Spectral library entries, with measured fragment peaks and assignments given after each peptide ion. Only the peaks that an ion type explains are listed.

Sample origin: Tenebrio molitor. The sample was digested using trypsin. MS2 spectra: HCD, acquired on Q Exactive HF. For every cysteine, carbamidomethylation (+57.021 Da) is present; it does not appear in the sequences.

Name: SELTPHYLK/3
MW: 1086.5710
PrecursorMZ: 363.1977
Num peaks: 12
110.0717 362 H immonium
129.1025 972 y1-H2O
130.0866 427 y1-NH3
136.0760 525 Y immonium
147.1127 619 y1
189.0871 999 a2
217.0822 391 b2
280.6636 178 y4(2+)
329.1911 473 y5(2+)
423.2627 403 y3
560.3210 342 y4
657.3738 652 y5
Match confidence: very strong, 99%

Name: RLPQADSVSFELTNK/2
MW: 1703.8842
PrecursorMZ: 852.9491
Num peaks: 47
120.0809 327 F immonium
129.1022 880 y1-H2O
130.0861 173 y1-NH3
147.1127 399 y1
187.1440 59 internal LT-CO
215.1387 81 internal LT
216.0970 74 internal TN
226.1183 278 internal PQ
235.1069 87 internal SF
244.1288 232 y2-NH3
261.1552 622 y2
270.1919 181 b2
277.1172 112 internal FE
297.1560 103 internal PQA
345.1760 142 y3-NH3
362.2028 602 y3
364.1491 97 internal SFE
410.2386 85 internal LPQA
468.7480 175 b9-H2O(2+)
475.2868 343 y4
477.7544 71 b9(2+)
495.3044 62 b4
542.2812 132 b10-H2O(2+)
604.3331 104 y5
615.8090 172 b11(2+)
681.3678 463 b6
722.8697 86 b13(2+)
751.3926 73 y6
768.3977 116 b7
838.4363 107 y7
839.4738 144 a8
843.9433 275 prec-H2O(2+)
844.4404 490 prec-NH3(2+)
867.4667 343 b8
936.4885 167 b9-H2O
954.5012 294 b9
1024.5355 112 y9
1101.5654 271 b10
1202.6161 164 a11
1213.5851 61 b11-NH3
1230.6113 999 b11
1315.7041 170 a12
1343.6951 463 b12
1426.7289 94 b13-H2O
1444.7402 270 b13
1558.7849 149 b14
1559.7784 203 b14 isotope
Match confidence: very strong, 99%

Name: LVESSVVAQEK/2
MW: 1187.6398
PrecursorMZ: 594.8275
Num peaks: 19
129.1024 589 y1-H2O
130.0864 236 y1-NH3
147.1128 447 y1
185.1649 999 a2
201.1232 56 internal VE-CO
213.1595 362 b2
229.1172 71 internal VE
258.1445 52 y2-H2O
386.2029 50 y3-H2O
387.1866 78 y3-NH3
404.2157 82 y3
475.2513 289 y4
574.3193 328 y5
673.3907 77 y6
760.4166 170 y7
847.4526 222 y8
958.4819 99 y9-H2O
976.4962 483 y9
1075.5654 57 y10
Match confidence: very strong, 99%